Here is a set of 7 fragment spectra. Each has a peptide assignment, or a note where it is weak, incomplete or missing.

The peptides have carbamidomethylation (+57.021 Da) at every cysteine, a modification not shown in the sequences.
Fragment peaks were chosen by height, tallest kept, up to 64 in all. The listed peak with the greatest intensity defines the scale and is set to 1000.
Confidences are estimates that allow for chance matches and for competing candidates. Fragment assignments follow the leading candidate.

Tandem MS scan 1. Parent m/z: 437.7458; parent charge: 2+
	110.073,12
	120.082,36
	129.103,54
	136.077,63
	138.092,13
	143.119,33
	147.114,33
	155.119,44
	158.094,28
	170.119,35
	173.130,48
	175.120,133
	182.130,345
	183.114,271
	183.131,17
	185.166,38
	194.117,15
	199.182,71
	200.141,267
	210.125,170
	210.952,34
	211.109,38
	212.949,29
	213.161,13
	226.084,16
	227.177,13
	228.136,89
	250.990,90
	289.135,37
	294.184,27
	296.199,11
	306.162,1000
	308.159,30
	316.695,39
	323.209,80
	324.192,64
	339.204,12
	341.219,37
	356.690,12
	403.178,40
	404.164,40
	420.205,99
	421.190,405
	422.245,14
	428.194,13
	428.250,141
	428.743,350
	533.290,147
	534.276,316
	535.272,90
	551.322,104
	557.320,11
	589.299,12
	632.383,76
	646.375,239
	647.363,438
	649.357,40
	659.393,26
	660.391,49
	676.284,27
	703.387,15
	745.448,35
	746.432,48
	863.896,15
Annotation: 175.120: y1 +R, 306.162: y2 +M, 421.190: y3 +N(+0.98), 534.276: y4 +L, 647.363: y5 +L, 746.432: y6 +V, 228.136: b2 +QV, 341.219: b3 +L, 158.094: y1-NH3, 289.135: y2-NH3, 403.178: y3-H2O, 404.164: y3-NH3, 210.125: b2-H2O, 211.109: b2-NH3, 323.209: b3-H2O, 324.192: b3-NH3, 551.322: b5-H2O, 200.141: a2, 428.743: precursor-H2O 2+, 185.166: internal VL-CO, 199.182: internal LL-CO, 213.161: internal VL, 227.177: internal LL
Suggested sequence: QVLLN(+0.98)MR 0.99
Calculated mass: 873.4742 Da; Error: +3.2 ppm; Bonds covered: 6 of 6; Residues the ladder does not order: none

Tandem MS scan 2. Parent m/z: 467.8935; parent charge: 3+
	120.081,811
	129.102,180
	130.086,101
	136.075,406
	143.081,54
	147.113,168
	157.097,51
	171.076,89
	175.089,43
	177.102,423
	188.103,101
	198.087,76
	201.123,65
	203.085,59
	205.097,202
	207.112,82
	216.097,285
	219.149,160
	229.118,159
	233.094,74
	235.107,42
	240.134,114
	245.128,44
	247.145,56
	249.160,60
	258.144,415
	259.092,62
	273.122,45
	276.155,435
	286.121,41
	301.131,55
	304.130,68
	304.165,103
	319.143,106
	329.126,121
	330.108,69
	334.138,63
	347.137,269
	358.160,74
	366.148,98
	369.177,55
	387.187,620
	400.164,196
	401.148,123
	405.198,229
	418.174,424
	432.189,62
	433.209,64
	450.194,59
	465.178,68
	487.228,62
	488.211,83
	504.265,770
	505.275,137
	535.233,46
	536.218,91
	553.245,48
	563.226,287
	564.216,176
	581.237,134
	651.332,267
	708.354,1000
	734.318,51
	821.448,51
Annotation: 147.113: y1 +K, 276.155: y2 +E, 405.198: y3 +E, 504.265: y4 +V, 651.332: y5 +F, 708.354: y6 +G, 216.097: b2 +NT, 347.137: b3 +M, 418.174: b4 +A, 581.237: b5 +Y, 129.102: y1-H2O, 130.086: y1-NH3, 258.144: y2-H2O, 387.187: y3-H2O, 198.087: b2-H2O, 329.126: b3-H2O, 330.108: b3-NH3, 400.164: b4-H2O, 401.148: b4-NH3, 563.226: b5-H2O, 564.216: b5-NH3, 734.318: b7-NH3, 188.103: a2, 319.143: a3, 553.245: a5, 175.089: internal MA-CO, 177.102: internal GF-CO, 201.123: internal VE-CO, 203.085: internal MA, 205.097: internal GF, 207.112: internal AY-CO, 219.149: internal FV-CO, 229.118: internal VE, 233.094: internal TM, 235.107: internal AY, 247.145: internal FV, 259.092: internal EE, 286.121: internal TMA-H2O, 304.130: internal TMA, 304.165: internal GFV, 358.160: internal VEE, 366.148: internal MAY, 433.209: internal GFVE, 120.081: immonium F, 136.075: immonium Y
Suggested sequence: NTMAYIGFVEEK 0.99
Calculated mass: 1400.6646 Da; Error: -4.2 ppm; Bonds covered: 10 of 11; Residues the ladder does not order: N1-T2

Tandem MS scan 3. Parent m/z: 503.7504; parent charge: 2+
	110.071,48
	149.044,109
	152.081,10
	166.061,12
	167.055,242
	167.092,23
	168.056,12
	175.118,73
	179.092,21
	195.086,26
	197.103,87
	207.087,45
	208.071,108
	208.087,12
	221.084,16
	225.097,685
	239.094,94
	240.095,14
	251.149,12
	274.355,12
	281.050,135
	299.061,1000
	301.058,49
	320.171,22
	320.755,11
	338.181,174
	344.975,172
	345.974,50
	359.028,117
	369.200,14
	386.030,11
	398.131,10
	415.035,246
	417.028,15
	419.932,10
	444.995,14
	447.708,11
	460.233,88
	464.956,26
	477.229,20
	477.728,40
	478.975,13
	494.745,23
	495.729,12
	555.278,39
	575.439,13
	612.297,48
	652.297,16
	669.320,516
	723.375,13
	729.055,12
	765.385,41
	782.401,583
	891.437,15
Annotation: 175.118: y1 +R, 369.200: y3 +GH, 555.278: y4 +W, 612.297: y5 +G, 669.320: y6 +G, 782.401: y7 +L, 460.233: y8 2+ +H, 225.097: b2 +SH, 338.181: b3 +L, 652.297: y6-NH3, 207.087: b2-H2O, 320.171: b3-H2O, 197.103: a2, 494.745: precursor-H2O 2+, 167.092: internal GH-CO, 195.086: internal GH, 251.149: internal HL, 110.071: immonium H
Suggested sequence: SHLGGWGHR 0.99
Calculated mass: 1005.4893 Da; Error: -3.0 ppm; Bonds covered: 7 of 8; Residues the ladder does not order: G7-H8

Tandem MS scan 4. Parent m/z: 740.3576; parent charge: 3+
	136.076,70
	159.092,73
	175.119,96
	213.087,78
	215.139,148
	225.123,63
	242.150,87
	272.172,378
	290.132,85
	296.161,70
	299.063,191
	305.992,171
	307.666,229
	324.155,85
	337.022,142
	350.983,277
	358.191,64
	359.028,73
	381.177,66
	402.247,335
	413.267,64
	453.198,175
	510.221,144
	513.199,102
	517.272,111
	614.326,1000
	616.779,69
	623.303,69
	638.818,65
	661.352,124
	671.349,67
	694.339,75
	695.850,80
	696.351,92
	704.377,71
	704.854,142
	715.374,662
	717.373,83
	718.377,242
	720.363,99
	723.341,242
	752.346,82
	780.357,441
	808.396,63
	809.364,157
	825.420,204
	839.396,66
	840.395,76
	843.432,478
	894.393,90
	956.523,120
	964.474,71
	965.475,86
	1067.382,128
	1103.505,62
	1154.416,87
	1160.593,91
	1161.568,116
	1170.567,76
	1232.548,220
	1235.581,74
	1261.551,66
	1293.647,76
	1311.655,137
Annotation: 175.119: y1 +R, 402.247: y4 +GAV, 517.272: y5 +D, 614.326: y6 +P, 307.666: y6 2+, 715.374: y7 +T, 358.191: y7 2+, 843.432: y8 +Q, 956.523: y9 +L, 1311.655: y12 +PEE, 704.854: y13 2+ +P, 825.420: y8-H2O, 1293.647: y12-H2O, 695.850: y13-H2O 2+, 696.351: y13-NH3 2+, 324.155: internal PEP, 381.177: internal GPPE, 453.198: internal PPEE, 694.339: internal PPEELQ
Suggested sequence: CRPEPLGPPEELQTPDGAVR as its M+1 isotope 0.75; alternatively CR(+0.98)PEPLGPPEELQTPDGAVR 0.15

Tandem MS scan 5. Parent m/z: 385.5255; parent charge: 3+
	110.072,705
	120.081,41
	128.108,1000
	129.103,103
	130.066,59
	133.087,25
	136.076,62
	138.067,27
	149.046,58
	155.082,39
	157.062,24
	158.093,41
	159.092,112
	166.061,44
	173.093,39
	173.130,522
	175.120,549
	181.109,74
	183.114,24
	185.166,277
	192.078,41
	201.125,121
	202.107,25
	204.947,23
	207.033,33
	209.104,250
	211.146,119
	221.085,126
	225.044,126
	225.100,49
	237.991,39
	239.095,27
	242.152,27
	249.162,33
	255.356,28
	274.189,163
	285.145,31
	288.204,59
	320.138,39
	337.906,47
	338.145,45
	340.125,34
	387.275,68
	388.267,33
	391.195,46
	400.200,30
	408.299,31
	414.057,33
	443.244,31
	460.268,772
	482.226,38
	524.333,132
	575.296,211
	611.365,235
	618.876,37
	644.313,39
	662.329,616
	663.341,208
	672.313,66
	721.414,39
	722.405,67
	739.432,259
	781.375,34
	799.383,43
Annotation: 175.120: y1 +R, 274.189: y2 +V, 460.268: y3 +W, 575.296: y4 +D, 662.329: y5 +S, 799.383: y6 +H, 400.200: y6 2+, 285.145: b2 +(+42.01)-LE, 158.093: y1-NH3, 443.244: y3-NH3, 644.313: y5-H2O, 781.375: y6-H2O, 391.195: y6-H2O 2+, 128.108: a1, 181.109: internal AH-CO, 209.104: internal AH, 225.100: internal HS, 320.138: internal EAH-H2O, 338.145: internal EAH, 340.125: internal HSD, 110.072: immonium H, 159.092: immonium W
Suggested sequence: (+42.01)-LEAHSDWVR 0.99
Calculated mass: 1153.5516 Da; Error: +2.6 ppm; Bonds covered: 7 of 8; Residues the ladder does not order: L1-E2

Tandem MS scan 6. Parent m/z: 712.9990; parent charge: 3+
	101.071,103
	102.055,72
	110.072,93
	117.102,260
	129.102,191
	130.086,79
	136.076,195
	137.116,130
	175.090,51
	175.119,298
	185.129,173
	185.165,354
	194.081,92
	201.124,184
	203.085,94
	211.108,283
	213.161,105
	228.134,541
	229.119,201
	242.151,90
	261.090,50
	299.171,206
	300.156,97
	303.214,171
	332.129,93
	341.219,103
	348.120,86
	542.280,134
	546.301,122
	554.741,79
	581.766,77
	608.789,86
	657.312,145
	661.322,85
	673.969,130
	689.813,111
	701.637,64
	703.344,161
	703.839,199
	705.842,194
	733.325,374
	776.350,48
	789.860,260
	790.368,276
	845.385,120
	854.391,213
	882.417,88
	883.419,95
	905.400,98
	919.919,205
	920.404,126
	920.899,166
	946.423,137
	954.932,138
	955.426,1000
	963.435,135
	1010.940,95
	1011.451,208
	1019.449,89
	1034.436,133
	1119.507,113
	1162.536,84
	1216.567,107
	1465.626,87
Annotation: 175.119: y1 +R, 303.214: y2 +K, 546.301: y4 +NE, 661.322: y5 +D, 776.350: y6 +D, 905.400: y7 +E, 1034.436: y8 +E, 1162.536: y9 +K, 581.766: y9 2+, 689.813: y11 2+ +SE, 1465.626: y12 +S, 733.325: y12 2+, 789.860: y13 2+ +I, 854.391: y14 2+ +Q(+0.98), 919.919: y15 2+ +M, 955.426: y16 2+ +A, 1019.449: y17 2+ +Q, 228.134: b2 +VQ, 299.171: b3 +A, 845.385: y14-H2O 2+, 946.423: y16-H2O 2+, 1010.940: y17-NH3 2+, 211.108: b2-NH3, 175.090: internal AM-CO, 201.124: internal IS, 203.085: internal AM, 261.090: internal MQ(+0.98), 332.129: internal AMQ(+0.98), 101.071: immonium Q, 102.055: immonium E, 790.368: y13 2+ 13C, 1011.451: y17-NH3 2+ 13C
Suggested sequence: VQAMQ(+0.98)ISSEKEEDDNEKR 0.99
Calculated mass: 2135.9641 Da; Error: +5.2 ppm; Bonds covered: 15 of 17; Residues the ladder does not order: S8-E9, N15-E16

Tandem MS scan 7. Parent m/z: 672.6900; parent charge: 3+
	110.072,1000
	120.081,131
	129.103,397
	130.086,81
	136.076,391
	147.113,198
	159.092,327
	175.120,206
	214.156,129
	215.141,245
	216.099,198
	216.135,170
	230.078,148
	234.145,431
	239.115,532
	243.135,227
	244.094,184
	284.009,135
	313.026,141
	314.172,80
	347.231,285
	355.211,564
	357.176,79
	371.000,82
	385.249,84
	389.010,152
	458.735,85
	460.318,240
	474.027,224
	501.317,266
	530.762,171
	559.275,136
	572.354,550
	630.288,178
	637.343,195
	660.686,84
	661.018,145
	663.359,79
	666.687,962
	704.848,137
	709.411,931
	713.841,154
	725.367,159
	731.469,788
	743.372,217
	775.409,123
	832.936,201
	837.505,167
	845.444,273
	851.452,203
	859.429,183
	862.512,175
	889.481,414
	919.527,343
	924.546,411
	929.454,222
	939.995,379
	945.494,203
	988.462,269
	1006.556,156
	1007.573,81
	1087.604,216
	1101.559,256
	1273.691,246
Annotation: 175.120: y1 +R, 501.317: y4 +LNV, 572.354: y5 +A, 709.411: y6 +H, 355.211: y6 2+, 837.505: y7 +K, 924.546: y8 +S, 1087.604: y9 +Y, 1273.691: y10 +W, 637.343: y10 2+, 775.409: y12 2+ +YI, 832.936: y13 2+ +D, 889.481: y14 2+ +L, 939.995: y15 2+ +T, 239.115: b2 +HT, 630.288: b5 +LDY, 743.372: b6 +I, 929.454: b7 +W, 725.367: b6-H2O, 713.841: b11-H2O 2+, 666.687: precursor-H2O 3+, 215.141: internal TL, 216.135: internal SK, 110.072: immonium H, 136.076: immonium Y, 159.092: immonium W
Suggested sequence: HTLDYIWYSKHALNVR 0.99
Calculated mass: 2015.0377 Da; Error: +5.2 ppm; Bonds covered: 13 of 15; Residues the ladder does not order: L13-V15

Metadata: The origin of the sample is Homo sapiens. Enzyme used for proteolysis: trypsin. Note that fragmentation was by HCD.